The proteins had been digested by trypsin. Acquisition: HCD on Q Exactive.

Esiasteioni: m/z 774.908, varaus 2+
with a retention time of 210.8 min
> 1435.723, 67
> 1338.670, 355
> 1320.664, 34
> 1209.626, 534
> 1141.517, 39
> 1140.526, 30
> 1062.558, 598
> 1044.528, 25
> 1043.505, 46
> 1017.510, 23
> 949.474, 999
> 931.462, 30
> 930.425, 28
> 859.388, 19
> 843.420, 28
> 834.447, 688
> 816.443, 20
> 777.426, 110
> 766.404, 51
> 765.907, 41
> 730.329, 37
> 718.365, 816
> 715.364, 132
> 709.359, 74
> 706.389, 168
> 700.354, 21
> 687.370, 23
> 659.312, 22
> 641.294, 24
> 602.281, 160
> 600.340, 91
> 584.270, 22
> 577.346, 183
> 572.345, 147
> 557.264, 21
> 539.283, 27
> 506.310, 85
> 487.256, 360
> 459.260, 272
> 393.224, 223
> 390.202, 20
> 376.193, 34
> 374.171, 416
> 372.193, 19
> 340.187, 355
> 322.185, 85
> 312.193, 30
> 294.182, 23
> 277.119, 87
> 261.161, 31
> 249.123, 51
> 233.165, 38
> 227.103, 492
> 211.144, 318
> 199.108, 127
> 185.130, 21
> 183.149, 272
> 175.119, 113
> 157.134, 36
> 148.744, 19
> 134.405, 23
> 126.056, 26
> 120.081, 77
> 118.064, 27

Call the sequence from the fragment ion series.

A neutral mass of 1547.801 Da follows from the precursor at m/z 774.908 with charge 2+.

y series read C-terminus first; origin at water plus a proton (19.018):
y1 175.119: +156.101 = R
y2 322.185: +147.066 = F
y3 393.224: +71.039 = A
y4 506.310: +113.086 = L/I
y5 577.346: +71.036 = A
y6 706.389: +129.043 = E
y7 777.426: +71.037 = A
y8 834.447: +57.021 = G
y9 949.474: +115.027 = D
y10 1062.558: +113.084 = L/I
y11 1209.626: +147.068 = F
y12 1338.670: +129.044 = E
y13 1435.723: +97.053 = P
From the end of the y ladder to the whole peptide (MH+): 113.09 = L/I

b series from the N-terminal end, starting value H+ (1.007):
b2 211.144: +210.137 = a gap that fits L/I + P (order open)
b3 340.187: +129.043 = E
b4 487.256: +147.069 = F
b5 600.340: +113.084 = L/I
b6 715.364: +115.024 = D
b? 843.420: +128.056 = a gap that fits Q, or A + G (order open)
b? 1043.505: +200.085 = a gap that fits A + E (order open)

Sequence matched: LPEFLDGAEAIAFR (theoretical mass 1547.798 Da). Telling L from I takes more than these masses.

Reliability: near certain, 99%
What each peak is: {"175.119": "y1", "322.185": "y2", "393.224": "y3", "506.310": "y4", "577.346": "y5", "706.389": "y6", "777.426": "y7", "834.447": "y8", "949.474": "y9", "1062.558": "y10", "1209.626": "y11", "1338.670": "y12", "1435.723": "y13", "718.365": "y13++", "211.144": "b2", "340.187": "b3", "487.256": "b4", "600.340": "b5", "715.364": "b6", "843.420": "b8", "1043.505": "b10", "816.443": "y8-H2O", "931.462": "y9-H2O", "1320.664": "y12-H2O", "709.359": "y13-H2O++", "183.149": "a2", "312.193": "a3", "459.260": "a4", "572.345": "a5", "687.370": "a6", "765.907": "p-H2O++", "157.134": "internal AI-CO", "185.130": "internal AI", "199.108": "internal PE-CO", "227.103": "internal PE", "233.165": "internal FL-CO", "249.123": "internal EF-CO", "261.161": "internal FL", "277.119": "internal EF", "372.193": "internal EFL-H2O", "374.171": "internal PEF", "390.202": "internal EFL", "602.281": "internal PEFLD", "120.081": "imm F", "766.404": "p-H2O++ isotope"}